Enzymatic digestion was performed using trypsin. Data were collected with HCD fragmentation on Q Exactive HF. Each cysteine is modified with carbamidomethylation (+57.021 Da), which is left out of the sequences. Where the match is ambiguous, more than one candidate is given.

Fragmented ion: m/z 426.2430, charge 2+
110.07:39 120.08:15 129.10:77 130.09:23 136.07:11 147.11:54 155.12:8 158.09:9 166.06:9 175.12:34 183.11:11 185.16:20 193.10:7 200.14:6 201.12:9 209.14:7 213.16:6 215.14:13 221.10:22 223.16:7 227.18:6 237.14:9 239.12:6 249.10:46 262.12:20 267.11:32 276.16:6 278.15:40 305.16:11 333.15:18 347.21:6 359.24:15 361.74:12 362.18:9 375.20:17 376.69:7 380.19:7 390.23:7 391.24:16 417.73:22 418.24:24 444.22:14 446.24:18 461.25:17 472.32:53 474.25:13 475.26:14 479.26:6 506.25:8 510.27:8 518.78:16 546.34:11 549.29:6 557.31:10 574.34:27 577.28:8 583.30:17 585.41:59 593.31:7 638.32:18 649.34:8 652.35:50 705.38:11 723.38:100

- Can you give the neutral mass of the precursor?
  Computed: 850.471 Da. Method: (m/z − 1.00728) × 2.

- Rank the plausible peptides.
  KAGGFLMK (prob. 99%)

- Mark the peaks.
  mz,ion
120.08,imm(F)
129.10,y1-H2O
130.09,y1-NH3
147.11,y1
183.11,b2-NH3
200.14,b2
262.12,int. GGF
278.15,y2
333.15,int. AGGF
375.20,int. GGFL
391.24,y3
417.73,parent-NH3++
444.22,b5-NH3
461.25,b5
546.34,a6
557.31,b6-NH3
574.34,b6
652.35,y6
705.38,b7
723.38,y7
Likely also present: EHLLLAR/2 at m/z 426.26, with y1 175.12, b2 267.11, y3 359.24, b3 380.19, y4 472.32, y5 585.41